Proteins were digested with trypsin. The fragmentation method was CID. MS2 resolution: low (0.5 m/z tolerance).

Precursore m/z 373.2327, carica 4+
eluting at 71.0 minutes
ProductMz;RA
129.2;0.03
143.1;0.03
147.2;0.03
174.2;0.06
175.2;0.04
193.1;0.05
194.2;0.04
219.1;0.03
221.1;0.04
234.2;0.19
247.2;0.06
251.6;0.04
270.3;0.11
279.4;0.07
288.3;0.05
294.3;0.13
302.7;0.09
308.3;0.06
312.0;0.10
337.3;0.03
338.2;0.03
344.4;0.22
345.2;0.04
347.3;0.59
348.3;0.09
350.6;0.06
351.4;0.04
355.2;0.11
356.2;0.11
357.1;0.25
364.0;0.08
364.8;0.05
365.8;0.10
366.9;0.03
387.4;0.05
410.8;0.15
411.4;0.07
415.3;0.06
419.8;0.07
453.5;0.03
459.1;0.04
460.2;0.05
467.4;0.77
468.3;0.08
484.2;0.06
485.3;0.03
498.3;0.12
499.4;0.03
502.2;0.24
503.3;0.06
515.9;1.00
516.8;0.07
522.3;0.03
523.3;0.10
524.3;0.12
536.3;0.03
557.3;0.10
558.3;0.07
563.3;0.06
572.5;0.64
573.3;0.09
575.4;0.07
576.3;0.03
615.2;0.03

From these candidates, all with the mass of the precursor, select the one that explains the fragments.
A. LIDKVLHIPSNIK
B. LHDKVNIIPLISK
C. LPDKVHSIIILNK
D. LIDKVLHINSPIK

B, i.e. LHDKVNIIPLISK. The b and y ions that match come to 9 for A, 19 for B, 5 for C and 10 for D.

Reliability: secure, 99%
Assigned peaks:
mz,ion
147.2,y1
234.2,y2
312.0,b8^3
344.4,b9^3
347.3,y3
410.8,b7^2
467.4,b8^2
515.9,b9^2
557.3,y5
572.5,b10^2